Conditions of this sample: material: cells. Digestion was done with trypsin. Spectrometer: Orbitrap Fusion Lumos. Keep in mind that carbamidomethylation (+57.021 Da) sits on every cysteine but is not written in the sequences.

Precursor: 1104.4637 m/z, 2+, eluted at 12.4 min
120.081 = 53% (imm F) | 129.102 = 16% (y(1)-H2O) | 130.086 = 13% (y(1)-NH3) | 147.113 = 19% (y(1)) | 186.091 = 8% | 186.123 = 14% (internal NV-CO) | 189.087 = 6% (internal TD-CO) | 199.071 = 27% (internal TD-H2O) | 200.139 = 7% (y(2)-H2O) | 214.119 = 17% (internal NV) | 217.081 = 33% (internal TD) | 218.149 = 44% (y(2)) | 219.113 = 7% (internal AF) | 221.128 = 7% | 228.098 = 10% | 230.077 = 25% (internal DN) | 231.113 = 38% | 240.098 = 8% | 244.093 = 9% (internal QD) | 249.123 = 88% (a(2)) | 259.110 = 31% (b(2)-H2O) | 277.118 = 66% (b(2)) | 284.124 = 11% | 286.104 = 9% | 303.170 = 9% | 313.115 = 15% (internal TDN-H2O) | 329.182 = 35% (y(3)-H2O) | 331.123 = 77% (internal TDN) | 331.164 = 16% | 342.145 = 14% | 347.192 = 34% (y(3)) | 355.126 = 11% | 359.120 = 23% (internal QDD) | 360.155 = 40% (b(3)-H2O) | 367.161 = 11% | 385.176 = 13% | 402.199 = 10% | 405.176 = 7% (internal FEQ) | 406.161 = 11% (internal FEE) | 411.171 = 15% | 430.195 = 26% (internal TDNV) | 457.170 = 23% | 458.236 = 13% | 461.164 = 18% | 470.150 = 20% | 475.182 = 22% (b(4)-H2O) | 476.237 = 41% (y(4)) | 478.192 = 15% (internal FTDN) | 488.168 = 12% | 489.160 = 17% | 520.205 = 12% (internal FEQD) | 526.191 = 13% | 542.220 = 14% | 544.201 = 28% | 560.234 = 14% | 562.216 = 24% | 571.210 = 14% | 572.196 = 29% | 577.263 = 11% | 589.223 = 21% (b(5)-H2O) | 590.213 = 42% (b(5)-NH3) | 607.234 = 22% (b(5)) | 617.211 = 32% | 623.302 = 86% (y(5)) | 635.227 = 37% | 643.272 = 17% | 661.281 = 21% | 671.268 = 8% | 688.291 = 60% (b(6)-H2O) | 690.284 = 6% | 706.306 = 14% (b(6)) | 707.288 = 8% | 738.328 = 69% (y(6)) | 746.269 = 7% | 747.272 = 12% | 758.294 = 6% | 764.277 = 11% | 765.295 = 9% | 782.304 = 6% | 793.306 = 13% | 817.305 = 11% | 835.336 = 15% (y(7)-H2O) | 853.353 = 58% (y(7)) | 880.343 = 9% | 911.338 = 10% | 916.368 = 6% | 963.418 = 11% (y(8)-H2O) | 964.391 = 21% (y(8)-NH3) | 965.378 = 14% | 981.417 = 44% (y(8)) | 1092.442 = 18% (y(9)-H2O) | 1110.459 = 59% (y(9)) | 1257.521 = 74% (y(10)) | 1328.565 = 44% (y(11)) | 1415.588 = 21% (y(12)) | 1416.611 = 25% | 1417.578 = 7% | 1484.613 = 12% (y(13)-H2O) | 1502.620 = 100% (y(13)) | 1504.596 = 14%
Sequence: EFTDNVSSAFEQDDFEEAK
Estimated confidence: secure, 99%
Formula: C95H134N22O39
Calculated mass: 2206.9179 Da
Mass error: -2.3 ppm
Matched intensity: 69%
Bond coverage: 15 of 18
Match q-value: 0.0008
Residues the ladder does not order: E1-F2, T3-N5